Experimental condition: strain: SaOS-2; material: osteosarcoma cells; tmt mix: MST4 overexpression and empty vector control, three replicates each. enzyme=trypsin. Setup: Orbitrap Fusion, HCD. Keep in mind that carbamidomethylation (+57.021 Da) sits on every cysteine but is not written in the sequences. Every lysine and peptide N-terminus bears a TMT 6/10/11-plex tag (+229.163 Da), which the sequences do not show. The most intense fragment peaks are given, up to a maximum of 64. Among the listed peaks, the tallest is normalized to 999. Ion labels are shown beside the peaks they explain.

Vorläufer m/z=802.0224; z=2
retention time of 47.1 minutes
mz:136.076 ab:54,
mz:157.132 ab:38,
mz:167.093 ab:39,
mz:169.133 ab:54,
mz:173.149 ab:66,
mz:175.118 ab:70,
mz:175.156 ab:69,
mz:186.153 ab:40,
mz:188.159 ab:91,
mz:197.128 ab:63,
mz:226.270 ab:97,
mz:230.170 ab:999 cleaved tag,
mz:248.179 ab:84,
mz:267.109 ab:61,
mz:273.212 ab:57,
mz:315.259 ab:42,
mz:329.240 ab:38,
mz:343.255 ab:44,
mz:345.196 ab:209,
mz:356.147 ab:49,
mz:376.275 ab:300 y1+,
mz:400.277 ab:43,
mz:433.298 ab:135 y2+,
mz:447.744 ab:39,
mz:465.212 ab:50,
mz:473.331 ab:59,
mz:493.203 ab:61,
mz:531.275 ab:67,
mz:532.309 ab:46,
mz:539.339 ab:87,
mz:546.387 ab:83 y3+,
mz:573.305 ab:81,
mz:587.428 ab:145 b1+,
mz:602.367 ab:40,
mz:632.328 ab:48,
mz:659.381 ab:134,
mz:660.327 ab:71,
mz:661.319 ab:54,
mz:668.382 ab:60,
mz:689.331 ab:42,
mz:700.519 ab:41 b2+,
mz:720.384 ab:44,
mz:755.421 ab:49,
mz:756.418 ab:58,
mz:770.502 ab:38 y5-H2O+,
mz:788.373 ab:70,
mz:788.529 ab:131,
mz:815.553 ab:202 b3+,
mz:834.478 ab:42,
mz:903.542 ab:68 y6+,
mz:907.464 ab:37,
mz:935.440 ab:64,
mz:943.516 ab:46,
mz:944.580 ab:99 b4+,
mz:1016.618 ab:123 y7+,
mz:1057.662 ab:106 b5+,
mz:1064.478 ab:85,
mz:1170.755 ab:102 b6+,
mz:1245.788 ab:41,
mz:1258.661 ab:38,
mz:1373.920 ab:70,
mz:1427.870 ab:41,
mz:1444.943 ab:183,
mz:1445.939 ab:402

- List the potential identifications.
  KLDELLGK
How sure: 99%

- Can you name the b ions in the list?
  b1, b2, b3, b4, b5 and b6.

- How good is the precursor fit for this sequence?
  The expected m/z is 802.0235, making the error -1.4 ppm.

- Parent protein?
  Small integral membrane protein 12 (SMIM12, Q96EX1), residues 57 to 64.